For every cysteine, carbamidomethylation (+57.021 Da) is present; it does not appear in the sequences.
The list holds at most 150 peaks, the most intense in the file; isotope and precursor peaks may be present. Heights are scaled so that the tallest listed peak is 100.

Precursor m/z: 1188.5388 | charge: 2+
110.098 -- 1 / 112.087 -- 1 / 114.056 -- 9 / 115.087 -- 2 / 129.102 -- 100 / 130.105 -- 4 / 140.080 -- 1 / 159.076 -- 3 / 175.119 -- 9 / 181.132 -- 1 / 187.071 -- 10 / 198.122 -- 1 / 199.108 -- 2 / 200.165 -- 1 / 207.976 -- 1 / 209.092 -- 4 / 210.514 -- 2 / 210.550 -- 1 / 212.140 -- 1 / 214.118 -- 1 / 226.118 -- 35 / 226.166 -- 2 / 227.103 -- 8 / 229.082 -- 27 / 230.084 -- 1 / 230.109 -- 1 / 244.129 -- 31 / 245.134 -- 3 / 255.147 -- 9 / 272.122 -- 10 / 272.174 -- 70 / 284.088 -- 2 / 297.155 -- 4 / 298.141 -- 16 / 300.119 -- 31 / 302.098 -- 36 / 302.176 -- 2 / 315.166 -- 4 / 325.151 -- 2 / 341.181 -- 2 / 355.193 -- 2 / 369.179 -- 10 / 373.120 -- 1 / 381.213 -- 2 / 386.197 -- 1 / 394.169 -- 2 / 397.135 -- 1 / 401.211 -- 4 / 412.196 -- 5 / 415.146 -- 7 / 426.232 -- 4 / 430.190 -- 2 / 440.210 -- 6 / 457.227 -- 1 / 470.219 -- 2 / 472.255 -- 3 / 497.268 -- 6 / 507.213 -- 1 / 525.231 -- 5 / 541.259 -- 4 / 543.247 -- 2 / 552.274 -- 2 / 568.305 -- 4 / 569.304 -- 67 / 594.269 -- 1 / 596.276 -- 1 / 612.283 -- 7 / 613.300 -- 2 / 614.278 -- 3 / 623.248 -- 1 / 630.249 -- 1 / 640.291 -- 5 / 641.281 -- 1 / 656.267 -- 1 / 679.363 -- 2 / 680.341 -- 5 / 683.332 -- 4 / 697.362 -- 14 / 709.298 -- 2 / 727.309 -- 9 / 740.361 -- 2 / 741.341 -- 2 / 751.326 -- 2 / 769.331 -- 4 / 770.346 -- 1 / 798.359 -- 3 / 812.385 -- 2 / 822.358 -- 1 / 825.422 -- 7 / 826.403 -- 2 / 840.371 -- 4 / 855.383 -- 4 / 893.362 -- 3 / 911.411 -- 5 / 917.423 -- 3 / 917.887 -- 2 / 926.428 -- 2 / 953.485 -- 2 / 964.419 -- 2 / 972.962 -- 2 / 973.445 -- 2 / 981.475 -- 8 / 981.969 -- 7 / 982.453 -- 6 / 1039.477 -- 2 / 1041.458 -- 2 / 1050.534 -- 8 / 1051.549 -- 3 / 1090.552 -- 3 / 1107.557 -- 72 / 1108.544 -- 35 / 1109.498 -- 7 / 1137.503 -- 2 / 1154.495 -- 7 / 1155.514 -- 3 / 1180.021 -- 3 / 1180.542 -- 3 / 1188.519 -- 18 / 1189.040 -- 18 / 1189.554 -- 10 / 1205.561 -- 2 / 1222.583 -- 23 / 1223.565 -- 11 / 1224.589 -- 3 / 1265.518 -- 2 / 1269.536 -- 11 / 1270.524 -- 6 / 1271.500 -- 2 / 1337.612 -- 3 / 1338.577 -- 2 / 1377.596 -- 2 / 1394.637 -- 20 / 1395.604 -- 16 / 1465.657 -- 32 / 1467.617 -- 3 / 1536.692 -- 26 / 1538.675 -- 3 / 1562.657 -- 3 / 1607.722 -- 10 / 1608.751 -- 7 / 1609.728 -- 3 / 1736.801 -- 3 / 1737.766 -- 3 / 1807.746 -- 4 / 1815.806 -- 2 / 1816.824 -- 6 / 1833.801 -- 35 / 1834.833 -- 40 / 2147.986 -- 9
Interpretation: [Acetyl]-ADADKPEAAAGDDGPQQQPAEPR, probability 99%
Chemical formula: C97H150N30O40
Peaks accounted for:
ion	m/z
immonium R-NH3	112.09
b(1)+	114.06
int. DA-CO	159.08
y(1)+	175.12
int. DA	187.07
int. PQ-CO	198.12
int. PE-CO	199.11
int. PE-H2O	209.09
int. AAA	214.12
int. PQ	226.12
int. PE	227.10
b(2)+	229.08
b(2)+ isotope	230.08
int. DK	244.13
int. DK isotope	245.13
y(2)-NH3+	255.15
a(3)+	272.12
y(2)+	272.17
int. QPA	297.16
int. PEA	298.14
b(3)+	300.12
int. DAD	302.10
int. ADK	315.17
int. DKP	341.18
int. PEAA	369.18
b(4)-H2O+	397.14
y(3)+	401.21
b(4)+	415.15
int. KPEA	426.23
y(4)+	472.26
b(5)-H2O+	525.23
b(5)+	543.25
y(5)-NH3+	552.27
y(5)+	569.30
b(6)+	640.29
y(6)-H2O+	679.36
y(6)-NH3+	680.34
y(6)+	697.36
a(7)+	741.34
b(7)-H2O+	751.33
b(7)+	769.33
a(8)+	812.39
b(8)-H2O+	822.36
y(7)+	825.42
b(8)+	840.37
b(9)+	911.41
y(18)++	917.42
y(8)+	953.49
b(10)-H2O+	964.42
y(19)-NH3++	972.96
y(19)++	981.48
y(19)++ isotope	981.97
b(10)+	982.45
b(11)+	1039.48
y(9)+	1050.53
y(10)+	1107.56
b(12)+	1154.50
parent-NH3++	1180.02
y(11)-NH3+	1205.56
y(11)+	1222.58
b(13)+	1269.54
y(12)+	1337.61
y(13)-NH3+	1377.60
y(13)+	1394.64
y(14)+	1465.66
y(15)+	1536.69
y(16)+	1607.72
y(17)+	1736.80
b(18)+	1807.75
y(18)-H2O+	1815.81
y(18)-NH3+	1816.82
y(18)+	1833.80
y(21)+	2147.99

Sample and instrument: The sample was prepared from Rattus norvegicus. Recorded for this sample: material: primary hippocampal neurons, immunoprecipitate; time: 10 days in vitro. Protein cleavage by trypsin. The instrument used was Q Exactive HF-X. Processing: isotope clusters collapsed and converted to charge 1; other peaks left as measured.